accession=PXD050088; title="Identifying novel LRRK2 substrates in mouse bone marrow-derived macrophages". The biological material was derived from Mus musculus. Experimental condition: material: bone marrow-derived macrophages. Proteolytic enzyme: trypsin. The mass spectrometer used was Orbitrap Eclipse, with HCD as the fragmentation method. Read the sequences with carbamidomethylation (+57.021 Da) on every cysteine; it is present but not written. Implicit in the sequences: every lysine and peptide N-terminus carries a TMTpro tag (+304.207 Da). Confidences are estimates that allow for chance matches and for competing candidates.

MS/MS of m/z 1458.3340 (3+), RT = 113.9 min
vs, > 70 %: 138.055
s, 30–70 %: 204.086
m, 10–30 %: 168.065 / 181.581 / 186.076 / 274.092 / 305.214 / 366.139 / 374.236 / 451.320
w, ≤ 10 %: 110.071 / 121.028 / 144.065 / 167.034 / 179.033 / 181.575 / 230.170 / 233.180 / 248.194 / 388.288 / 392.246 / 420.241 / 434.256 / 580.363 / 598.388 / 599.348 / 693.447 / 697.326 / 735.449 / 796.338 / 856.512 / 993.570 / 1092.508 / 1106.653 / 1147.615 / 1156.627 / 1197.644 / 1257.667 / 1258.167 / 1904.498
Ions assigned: none made
Sequences that fit: unassigned